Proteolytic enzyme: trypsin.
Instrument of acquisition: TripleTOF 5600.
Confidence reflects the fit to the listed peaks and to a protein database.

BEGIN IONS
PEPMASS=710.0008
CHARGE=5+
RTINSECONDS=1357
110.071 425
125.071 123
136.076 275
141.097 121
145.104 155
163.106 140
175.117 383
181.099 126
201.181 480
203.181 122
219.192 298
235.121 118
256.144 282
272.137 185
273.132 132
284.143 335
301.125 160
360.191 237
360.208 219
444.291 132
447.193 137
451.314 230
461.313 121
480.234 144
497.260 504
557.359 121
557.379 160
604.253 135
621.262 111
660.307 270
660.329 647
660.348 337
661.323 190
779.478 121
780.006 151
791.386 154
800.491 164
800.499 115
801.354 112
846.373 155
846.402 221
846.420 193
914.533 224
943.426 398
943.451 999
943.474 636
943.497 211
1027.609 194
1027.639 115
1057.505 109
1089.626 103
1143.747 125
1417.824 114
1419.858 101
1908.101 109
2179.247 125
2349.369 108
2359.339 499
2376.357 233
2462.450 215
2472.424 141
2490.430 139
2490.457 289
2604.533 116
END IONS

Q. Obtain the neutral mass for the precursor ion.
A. 3544.968 Da; that is (m/z − 1.00728) times 5.

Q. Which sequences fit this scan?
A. (itraq8)-RIPENIVK(itraq8)PHDRDPTLIPWYHANR - 0.99

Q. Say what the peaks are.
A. y7+ = 943.451, y5+ = 660.329, y4+ = 497.260, b15-H2O+ = 2359.339, immonium H = 110.071, y1+ = 175.117, immonium Y = 136.076, b5+ = 914.533, y6+ = 846.402, a16+ = 2462.450, b6+ = 1027.609, y2-NH3+ = 272.137, b4+ = 800.491, b2-NH3+ = 557.379, b8++ = 780.006, y4-NH3+ = 480.234, b16-H2O+ = 2472.424, b16+ = 2490.430, b13+ = 2179.247, b1+ = 461.313, b11+ = 1908.101